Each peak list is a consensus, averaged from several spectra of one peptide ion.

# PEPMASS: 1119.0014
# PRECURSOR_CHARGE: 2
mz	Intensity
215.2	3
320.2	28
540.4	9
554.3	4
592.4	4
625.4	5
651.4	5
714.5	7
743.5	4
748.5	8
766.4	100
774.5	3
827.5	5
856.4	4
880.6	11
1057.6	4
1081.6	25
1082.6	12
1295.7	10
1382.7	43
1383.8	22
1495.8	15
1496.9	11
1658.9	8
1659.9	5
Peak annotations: y4 540.4 | y6 +PE 766.4 | y9 +SDI 1081.6 | y11 +DV 1295.7 | y12 +S 1382.7 | y13 +I 1495.8 | y14 +Y 1658.9 | b3 +FGD 320.2 | b9 1057.6 | y5-H2O 651.4 | a6 714.5 | a7 827.5 | y9 isotope 1082.6 | y12 isotope 1383.8 | y13 isotope 1496.9 | y14 isotope 1659.9
Rank 1: FGDVC[+57.0215]YISDVSDIPEETYK (confident)
Mods: carbamidomethylation on C5 | Formula: C99H145N21O36S | Monoisotopic mass: 2235.9882 Da | Backbone bonds with an ion: 9 of 18 | Order not shown by the fragments: F1-D3, V4-C5, S11-I13, P14-E15, E16-K19

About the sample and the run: Species of origin: Zea mays. Fragmentation used: HCD. Fragments were measured at unit resolution, so match them within 0.5 m/z.